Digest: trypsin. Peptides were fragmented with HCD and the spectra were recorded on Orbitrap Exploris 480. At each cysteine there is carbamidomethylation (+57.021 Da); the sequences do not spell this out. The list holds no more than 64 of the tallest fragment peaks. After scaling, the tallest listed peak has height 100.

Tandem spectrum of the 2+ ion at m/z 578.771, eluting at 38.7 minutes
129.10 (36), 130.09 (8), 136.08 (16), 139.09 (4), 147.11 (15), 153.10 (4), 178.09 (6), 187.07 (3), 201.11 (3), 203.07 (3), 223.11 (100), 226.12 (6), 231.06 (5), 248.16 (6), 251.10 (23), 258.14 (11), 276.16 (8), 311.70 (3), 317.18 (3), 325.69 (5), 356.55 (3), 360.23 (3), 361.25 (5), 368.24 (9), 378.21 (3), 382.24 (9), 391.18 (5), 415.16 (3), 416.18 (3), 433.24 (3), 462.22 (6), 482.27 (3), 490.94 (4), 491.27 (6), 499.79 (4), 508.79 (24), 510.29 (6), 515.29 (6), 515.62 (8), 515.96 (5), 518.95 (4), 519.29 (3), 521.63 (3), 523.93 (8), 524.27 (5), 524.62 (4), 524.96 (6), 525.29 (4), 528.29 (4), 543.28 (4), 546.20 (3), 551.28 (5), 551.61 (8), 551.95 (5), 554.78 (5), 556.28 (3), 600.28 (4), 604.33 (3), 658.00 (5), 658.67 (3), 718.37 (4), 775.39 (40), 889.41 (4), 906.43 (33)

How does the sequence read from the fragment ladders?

Precursor at m/z 578.771 and 2+, hence neutral mass 1155.527 Da.

y ions: C-terminus first, starting mass water plus a proton (19.018):
y1 147.11: +128.09 = K
y2 248.16: +101.05 = T
y3 361.25: +113.09 = L/I
y5 604.33: +243.08 = a gap consistent with D + Q, or E + N
y6 718.37: +114.04 = N
y7 775.39: +57.02 = G
y8 906.43: +131.04 = M
Subtracting the last y ion from MH+: 250.10 = a gap consistent with S + Y

The steps fix [250.10]MGN[243.08]LTK, where a mass stands for residues that they leave open. L = Leu or Ile.

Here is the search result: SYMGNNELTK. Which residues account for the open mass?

250.10 = SY (calculated 250.095)
243.08 = NE (calculated 243.086)
Whole peptide: calculated 1155.523 Da, measured 1155.527.

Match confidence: very high
Assignments: y1-H2O = 129.10, y1-NH3 = 130.09, immonium Y = 136.08, y1 = 147.11, a2 = 223.11, y2 = 248.16, b2 = 251.10, y3 = 361.25, int. GNNE = 415.16, y5 = 604.33, y6 = 718.37, y7 = 775.39, y8-NH3 = 889.41, y8 = 906.43